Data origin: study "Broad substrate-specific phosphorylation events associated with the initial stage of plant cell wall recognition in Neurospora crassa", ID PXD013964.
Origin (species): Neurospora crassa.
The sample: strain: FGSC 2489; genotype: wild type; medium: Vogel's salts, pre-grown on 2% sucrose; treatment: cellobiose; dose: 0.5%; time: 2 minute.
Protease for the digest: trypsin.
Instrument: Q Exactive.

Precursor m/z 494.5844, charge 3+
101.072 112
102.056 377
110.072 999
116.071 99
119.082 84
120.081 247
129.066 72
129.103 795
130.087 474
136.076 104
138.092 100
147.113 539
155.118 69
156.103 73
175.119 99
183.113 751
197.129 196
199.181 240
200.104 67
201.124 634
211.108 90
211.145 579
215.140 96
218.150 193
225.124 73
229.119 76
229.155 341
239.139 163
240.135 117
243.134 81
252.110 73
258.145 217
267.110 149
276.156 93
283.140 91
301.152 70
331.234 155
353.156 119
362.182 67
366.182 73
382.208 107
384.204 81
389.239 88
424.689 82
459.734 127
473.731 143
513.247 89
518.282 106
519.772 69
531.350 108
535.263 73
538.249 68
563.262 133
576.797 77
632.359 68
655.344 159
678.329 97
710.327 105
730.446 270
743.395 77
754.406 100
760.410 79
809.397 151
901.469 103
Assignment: EVTNHFVHELEK
Match confidence: almost certain
Elemental formula: C66H100N18O21; Calculated monoisotopic mass: 1480.7310 Da; Mass error: +0.2 ppm; Share of listed intensity explained: 57%; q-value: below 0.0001; Protein match: Phosphotransferase (emp-1, V5IP98); Observed mass: 1480.731 Da; Stretches of unproven order: E1-V2
Fragment annotation:
a1: 102.056
imm(H): 110.072
imm(F): 120.081
y1-H2O: 129.103
y1-NH3: 130.087
y1: 147.113
a2: 201.124
b2-H2O: 211.108
int. EL-CO: 215.140
int. EL-H2O: 225.124
b2: 229.119
int. EL: 243.134
int. NH: 252.110
y2-H2O: 258.145
int. HE: 267.110
y2: 276.156
int. TNH: 353.156
int. HFV: 384.204
y3: 389.239
b8-H2O^2: 473.731
int. FVHE: 513.247
y4: 518.282
y8^2: 519.772
b9-H2O^2: 538.249
b5-H2O: 563.262
y9^2: 576.797
y5: 655.344
b6-H2O: 710.327
y6: 754.406
b7-H2O: 809.397
y7: 901.469